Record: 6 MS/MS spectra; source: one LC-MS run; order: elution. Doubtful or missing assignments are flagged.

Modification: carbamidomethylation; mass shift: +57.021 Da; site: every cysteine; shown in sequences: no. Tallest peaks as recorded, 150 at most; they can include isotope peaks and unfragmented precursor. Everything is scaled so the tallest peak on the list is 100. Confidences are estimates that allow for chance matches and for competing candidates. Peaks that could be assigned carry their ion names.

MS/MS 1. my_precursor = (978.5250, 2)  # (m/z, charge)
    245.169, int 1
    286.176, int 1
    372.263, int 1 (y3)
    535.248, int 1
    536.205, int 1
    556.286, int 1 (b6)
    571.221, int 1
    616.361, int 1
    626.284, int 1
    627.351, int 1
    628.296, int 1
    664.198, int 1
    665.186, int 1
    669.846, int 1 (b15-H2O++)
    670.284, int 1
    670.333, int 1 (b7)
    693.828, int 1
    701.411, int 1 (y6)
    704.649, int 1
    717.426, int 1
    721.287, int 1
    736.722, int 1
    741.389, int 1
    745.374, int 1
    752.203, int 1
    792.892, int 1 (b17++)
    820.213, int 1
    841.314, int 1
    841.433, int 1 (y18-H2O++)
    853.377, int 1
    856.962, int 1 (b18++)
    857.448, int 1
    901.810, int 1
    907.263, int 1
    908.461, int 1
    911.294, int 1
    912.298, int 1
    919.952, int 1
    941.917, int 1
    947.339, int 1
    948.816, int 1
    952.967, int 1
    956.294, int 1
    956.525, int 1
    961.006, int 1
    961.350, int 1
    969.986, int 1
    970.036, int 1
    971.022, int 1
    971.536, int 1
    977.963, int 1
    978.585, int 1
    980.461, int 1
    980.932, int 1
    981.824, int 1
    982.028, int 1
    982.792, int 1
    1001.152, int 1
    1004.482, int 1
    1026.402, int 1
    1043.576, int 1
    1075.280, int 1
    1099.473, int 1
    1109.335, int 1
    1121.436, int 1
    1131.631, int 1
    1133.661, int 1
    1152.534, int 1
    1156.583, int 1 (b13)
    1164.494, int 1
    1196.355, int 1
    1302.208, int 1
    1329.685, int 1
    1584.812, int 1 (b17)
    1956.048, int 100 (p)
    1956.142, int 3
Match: KQGGQGNGVGSSVVTEVKPK - tentative, 60% / something else - tentative, 40%

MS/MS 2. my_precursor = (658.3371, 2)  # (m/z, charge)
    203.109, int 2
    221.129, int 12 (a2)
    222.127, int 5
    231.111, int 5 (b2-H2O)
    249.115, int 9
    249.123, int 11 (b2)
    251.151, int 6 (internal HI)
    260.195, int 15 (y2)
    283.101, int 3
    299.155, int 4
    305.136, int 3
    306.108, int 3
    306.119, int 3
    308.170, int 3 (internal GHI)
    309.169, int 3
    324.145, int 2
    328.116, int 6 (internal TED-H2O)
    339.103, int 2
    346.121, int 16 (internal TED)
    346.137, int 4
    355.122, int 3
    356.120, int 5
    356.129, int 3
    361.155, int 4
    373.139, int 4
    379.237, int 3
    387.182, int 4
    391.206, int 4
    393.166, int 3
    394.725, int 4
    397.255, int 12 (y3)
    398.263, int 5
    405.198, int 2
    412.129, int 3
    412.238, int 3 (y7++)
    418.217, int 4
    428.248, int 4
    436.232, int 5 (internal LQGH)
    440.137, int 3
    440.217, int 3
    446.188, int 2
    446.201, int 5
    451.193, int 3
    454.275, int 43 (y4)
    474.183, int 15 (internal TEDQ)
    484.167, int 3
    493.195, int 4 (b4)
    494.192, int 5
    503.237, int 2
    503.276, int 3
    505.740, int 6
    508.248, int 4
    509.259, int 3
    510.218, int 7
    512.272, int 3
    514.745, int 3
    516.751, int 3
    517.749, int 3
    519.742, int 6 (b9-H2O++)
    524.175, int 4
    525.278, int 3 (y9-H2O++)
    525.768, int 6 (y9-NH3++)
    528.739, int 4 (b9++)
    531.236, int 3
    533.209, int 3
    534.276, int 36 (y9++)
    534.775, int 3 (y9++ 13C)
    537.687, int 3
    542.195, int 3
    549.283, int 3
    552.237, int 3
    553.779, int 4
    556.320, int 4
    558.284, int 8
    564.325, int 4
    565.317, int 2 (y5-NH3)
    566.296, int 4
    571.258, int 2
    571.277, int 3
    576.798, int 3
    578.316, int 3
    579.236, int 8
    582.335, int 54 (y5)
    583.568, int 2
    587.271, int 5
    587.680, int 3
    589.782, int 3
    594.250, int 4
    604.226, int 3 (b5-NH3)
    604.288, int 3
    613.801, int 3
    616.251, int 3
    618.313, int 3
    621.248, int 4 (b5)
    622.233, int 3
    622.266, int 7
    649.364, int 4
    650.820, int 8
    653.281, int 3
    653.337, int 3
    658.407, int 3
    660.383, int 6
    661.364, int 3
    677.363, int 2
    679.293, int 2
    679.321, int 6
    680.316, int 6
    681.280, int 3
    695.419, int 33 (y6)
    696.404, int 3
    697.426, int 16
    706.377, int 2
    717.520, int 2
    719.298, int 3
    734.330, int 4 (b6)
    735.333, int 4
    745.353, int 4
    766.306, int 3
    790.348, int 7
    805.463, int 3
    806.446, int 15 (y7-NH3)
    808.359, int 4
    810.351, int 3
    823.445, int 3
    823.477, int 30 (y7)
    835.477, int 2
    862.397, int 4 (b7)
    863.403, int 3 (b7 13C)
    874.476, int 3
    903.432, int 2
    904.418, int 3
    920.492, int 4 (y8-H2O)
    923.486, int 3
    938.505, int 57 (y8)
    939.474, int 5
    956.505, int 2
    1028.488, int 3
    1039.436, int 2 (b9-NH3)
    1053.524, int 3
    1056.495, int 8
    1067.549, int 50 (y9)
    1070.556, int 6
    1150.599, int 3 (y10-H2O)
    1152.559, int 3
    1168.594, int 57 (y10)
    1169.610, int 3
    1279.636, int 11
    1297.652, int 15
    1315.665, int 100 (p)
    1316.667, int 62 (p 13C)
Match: FTEDQLQGHIK - confident, 99%
Modifications: none
Calculated mass: 1314.6568 Da
Share of listed intensity explained: 61%
Protein match: Penicillin acylase (CCNA_01077, A0A0H3C741)
Protein's organism: Caulobacter vibrioides

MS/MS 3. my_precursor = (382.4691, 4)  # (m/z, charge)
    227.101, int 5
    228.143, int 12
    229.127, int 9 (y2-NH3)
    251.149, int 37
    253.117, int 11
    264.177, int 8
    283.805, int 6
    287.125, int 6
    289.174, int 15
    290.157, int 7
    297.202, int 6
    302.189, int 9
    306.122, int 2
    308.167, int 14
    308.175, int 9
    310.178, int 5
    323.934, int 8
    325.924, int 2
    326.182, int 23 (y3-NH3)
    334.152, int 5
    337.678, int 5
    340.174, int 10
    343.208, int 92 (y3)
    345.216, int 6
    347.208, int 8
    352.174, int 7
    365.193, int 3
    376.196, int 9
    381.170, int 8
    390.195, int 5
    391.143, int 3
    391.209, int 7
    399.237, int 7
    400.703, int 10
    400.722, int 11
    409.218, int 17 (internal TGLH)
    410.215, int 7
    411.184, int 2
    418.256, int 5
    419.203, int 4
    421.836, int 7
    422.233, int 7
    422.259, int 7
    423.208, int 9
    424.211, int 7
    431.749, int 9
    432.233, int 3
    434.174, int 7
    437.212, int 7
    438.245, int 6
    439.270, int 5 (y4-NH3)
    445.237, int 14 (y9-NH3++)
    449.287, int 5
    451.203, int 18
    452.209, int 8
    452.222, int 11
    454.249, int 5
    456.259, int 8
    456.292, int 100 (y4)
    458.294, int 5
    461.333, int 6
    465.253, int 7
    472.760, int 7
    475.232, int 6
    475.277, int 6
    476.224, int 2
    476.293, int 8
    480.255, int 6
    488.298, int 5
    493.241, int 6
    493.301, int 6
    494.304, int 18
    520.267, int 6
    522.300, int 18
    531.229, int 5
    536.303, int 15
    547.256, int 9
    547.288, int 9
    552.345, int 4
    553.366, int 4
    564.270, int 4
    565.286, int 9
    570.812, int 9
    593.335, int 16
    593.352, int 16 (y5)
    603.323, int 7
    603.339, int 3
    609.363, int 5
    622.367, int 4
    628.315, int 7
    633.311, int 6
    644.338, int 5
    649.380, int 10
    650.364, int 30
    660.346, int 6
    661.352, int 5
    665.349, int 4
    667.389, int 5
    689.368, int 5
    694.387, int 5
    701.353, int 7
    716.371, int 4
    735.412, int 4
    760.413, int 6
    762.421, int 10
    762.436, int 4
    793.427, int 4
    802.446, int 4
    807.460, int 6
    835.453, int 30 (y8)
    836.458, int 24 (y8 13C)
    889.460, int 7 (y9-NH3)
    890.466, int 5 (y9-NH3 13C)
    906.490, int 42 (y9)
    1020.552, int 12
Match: VTGLHIAGQGHLPAR - fairly confident, 90%
Modifications: none
Calculated mass: 1525.8477 Da
Share of listed intensity explained: 33%
Protein match: FAD-dependent dehydrogenase (CCNA_01490, A0A0H3C7H0)
Protein's organism: Caulobacter vibrioides

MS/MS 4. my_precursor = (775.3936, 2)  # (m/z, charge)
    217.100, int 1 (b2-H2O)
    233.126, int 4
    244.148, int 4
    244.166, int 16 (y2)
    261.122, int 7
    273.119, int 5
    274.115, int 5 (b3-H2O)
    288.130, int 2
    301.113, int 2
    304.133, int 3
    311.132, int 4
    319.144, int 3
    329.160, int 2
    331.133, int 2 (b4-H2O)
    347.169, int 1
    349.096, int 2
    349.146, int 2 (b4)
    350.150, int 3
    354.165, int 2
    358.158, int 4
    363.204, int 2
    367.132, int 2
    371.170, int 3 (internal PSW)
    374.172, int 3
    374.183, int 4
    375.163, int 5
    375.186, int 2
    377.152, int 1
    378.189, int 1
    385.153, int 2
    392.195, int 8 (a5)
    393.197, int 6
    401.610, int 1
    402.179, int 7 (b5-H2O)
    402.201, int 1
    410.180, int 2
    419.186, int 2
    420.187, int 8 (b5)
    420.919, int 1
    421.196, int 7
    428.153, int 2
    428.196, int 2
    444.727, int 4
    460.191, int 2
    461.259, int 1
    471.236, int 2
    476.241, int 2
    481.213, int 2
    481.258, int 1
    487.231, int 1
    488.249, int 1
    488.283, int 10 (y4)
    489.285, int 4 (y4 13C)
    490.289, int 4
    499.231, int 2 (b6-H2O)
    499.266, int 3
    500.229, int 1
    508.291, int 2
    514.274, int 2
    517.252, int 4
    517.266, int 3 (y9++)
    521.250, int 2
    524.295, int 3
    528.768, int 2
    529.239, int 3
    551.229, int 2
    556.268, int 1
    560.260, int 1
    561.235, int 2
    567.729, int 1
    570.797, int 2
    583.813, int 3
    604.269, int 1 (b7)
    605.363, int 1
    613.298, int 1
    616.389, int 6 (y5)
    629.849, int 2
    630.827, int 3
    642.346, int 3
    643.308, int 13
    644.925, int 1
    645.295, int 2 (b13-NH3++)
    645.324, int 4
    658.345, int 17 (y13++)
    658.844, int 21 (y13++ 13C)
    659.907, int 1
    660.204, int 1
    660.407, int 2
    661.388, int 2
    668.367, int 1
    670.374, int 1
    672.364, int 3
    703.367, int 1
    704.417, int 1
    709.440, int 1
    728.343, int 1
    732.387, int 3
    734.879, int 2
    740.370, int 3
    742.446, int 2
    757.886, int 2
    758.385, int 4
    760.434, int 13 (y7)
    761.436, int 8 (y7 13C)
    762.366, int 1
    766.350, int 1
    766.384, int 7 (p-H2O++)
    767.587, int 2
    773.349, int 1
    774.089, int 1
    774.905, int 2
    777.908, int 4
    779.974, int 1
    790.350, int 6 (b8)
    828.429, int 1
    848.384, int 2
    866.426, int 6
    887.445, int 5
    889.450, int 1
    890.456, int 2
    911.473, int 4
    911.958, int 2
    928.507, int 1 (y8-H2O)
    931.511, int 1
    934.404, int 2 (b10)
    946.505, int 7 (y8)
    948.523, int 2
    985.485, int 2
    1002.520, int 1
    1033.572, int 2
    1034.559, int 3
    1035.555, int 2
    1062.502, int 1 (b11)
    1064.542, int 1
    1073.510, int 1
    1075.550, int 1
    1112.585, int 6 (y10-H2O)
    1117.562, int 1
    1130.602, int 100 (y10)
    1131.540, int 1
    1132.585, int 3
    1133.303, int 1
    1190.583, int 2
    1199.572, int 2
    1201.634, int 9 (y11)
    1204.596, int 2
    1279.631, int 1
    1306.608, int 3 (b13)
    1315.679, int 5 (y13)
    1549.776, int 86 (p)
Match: SFGGAPSWGSKPFPK - confident, 99%
Modifications: none
Calculated mass: 1548.7725 Da
Share of listed intensity explained: 58%
Protein match: Pirin-like protein CC_1473 (CC_1473, P58113)
Protein's organism: Caulobacter vibrioides

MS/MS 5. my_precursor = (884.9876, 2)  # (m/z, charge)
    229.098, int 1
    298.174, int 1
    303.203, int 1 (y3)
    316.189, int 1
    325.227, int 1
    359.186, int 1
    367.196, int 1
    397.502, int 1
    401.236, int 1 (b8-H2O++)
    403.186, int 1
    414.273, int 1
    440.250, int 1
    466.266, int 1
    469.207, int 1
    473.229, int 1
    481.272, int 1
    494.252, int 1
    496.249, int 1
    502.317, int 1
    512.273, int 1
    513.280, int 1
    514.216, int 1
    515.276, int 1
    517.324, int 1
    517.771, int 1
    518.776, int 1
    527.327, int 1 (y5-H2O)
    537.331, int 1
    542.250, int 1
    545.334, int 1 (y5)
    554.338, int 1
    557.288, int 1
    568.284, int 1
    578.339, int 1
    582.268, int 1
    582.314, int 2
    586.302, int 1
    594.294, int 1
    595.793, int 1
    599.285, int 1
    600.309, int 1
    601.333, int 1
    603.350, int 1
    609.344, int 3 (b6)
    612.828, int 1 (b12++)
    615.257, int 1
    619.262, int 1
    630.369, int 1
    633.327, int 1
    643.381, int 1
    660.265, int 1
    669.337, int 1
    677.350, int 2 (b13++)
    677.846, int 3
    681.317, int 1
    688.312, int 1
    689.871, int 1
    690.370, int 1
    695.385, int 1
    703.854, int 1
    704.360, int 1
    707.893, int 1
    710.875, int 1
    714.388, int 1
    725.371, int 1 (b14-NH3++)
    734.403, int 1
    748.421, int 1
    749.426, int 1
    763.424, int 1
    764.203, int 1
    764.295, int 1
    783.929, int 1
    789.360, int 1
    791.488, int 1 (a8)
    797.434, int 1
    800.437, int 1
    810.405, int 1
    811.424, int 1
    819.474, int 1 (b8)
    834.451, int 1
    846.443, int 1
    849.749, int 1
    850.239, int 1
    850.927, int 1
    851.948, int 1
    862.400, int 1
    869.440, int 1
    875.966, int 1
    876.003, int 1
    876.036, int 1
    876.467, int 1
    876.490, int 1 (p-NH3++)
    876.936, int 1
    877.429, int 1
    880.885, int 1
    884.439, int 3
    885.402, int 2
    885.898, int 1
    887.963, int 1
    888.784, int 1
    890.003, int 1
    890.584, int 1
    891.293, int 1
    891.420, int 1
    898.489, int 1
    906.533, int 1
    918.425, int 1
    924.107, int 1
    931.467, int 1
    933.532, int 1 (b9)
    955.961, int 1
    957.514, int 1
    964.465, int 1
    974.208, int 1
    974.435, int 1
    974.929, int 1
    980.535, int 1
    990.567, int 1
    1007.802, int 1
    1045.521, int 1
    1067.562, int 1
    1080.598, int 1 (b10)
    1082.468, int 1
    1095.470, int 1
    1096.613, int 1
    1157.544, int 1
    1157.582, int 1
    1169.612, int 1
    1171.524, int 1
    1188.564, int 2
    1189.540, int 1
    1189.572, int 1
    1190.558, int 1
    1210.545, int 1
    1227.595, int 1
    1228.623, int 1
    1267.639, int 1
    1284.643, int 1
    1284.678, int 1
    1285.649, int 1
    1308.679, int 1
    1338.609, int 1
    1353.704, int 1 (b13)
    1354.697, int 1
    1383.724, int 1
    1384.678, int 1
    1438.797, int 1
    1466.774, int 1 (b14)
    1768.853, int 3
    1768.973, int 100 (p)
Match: AVQGPRPLNFSGELVGK - tentative, 60% / something else - tentative, 40%

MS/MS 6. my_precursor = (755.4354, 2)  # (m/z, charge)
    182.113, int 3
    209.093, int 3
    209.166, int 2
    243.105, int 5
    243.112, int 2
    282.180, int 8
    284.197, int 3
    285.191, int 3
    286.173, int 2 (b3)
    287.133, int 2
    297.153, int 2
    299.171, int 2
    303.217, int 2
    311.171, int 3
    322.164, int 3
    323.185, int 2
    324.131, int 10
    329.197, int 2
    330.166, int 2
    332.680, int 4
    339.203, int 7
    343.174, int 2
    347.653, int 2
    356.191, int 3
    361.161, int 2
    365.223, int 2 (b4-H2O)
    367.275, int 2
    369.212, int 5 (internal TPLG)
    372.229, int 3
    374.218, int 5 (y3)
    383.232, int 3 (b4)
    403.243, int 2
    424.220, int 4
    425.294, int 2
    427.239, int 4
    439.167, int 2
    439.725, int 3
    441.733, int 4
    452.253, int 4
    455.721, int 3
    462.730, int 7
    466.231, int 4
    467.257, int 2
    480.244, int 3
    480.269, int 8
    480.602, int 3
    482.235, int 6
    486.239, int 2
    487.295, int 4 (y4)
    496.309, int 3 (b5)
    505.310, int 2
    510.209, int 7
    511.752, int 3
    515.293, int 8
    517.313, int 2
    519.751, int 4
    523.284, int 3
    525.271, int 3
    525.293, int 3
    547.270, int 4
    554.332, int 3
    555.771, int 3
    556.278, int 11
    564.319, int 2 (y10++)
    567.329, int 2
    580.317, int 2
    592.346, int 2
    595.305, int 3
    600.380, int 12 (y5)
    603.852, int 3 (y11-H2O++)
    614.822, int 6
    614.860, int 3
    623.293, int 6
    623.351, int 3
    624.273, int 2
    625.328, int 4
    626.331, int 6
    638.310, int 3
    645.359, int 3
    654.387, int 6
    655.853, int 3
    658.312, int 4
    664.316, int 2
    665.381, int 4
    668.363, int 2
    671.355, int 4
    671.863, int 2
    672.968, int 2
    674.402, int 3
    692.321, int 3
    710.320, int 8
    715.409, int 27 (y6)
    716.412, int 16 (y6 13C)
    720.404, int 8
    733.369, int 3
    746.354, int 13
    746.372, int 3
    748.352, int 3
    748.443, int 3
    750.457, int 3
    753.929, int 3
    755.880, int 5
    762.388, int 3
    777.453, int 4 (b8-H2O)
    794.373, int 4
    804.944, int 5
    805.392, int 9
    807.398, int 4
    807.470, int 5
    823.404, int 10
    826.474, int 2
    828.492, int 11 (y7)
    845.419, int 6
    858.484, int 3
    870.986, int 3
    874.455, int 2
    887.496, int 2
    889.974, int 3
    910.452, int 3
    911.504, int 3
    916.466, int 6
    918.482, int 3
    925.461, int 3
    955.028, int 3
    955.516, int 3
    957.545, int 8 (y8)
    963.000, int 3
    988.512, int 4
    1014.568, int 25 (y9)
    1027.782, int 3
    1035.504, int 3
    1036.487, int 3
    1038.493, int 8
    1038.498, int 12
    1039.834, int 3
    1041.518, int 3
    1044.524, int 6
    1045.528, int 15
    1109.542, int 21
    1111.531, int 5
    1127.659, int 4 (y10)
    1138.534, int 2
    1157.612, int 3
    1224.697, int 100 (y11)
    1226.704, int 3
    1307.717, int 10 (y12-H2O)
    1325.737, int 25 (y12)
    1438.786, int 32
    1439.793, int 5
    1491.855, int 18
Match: LATPLGEIDLLAQR - confident, 99%
Modifications: none
Calculated mass: 1508.8562 Da
Share of listed intensity explained: 32%
Protein match: UPF0102 protein CCNA_00142 (CCNA_00142, B8GXN3)
Protein's organism: Caulobacter vibrioides

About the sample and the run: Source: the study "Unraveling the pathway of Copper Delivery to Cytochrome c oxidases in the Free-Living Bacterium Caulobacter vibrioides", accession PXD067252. The origin of the sample is Caulobacter vibrioides NA1000. Conditions of this sample: strain: NA1000; material: whole cells. Digestion was done with trypsin. Instrument used: timsTOF Pro.